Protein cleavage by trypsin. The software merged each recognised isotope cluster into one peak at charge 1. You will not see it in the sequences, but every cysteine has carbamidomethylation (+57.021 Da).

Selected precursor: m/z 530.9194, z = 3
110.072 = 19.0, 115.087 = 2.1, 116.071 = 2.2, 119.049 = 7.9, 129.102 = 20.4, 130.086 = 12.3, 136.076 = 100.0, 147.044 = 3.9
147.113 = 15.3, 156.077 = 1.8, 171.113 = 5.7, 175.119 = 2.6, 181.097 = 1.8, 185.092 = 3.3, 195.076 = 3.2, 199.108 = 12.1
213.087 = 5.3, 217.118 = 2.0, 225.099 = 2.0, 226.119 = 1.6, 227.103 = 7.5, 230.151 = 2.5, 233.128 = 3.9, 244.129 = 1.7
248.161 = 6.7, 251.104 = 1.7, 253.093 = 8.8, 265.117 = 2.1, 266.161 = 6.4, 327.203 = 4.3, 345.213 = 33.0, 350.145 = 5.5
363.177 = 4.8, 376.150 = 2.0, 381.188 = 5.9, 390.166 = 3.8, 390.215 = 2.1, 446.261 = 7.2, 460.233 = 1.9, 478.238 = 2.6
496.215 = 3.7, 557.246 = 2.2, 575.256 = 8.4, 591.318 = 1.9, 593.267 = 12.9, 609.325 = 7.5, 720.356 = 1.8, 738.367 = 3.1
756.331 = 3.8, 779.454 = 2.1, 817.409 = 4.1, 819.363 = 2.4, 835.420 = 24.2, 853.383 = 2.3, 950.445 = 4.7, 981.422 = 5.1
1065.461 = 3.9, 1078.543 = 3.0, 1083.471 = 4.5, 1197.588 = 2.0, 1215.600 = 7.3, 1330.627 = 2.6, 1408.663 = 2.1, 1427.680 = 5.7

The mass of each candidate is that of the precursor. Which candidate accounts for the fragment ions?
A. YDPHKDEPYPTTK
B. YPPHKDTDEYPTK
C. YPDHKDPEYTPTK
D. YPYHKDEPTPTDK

C

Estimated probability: 99%
Labelled peaks: 147.11 (y1 +K) | 248.16 (y2 +T) | 345.21 (y3 +P) | 446.26 (y4 +T) | 609.33 (y5 +Y) | 738.37 (y6 +E) | 835.42 (y7 +P) | 950.45 (y8 +D) | 1078.54 (y9 +K) | 1215.60 (y10 +H) | 1330.63 (y11 +D) | 1427.68 (y12 +P) | 376.15 (b3 +YPD) | 756.33 (b6 +HKD) | 853.38 (b7 +P) | 129.10 (y1-H2O) | 130.09 (y1-NH3) | 230.15 (y2-H2O) | 116.07 (y2-NH3++) | 327.20 (y3-H2O) | 591.32 (y5-H2O) | 720.36 (y6-H2O) | 817.41 (y7-H2O) | 1197.59 (y10-H2O) | 233.13 (a2) | 171.11 (int TP-CO) | 181.10 (int TP-H2O) | 185.09 (int PD-CO) | 199.11 (int TP) | 213.09 (int PD) | 225.10 (int DH-CO) | 227.10 (int PE) | 244.13 (int KD) | 253.09 (int DH) | 265.12 (int YT) | 266.16 (int HK) | 350.15 (int PDH) | 381.19 (int DHK) | 390.17 (int PEY) | 478.24 (int PDHK) | 496.22 (int DHKD) | 593.27 (int PDHKD) | 110.07 (Imm-H) | 136.08 (Imm-Y)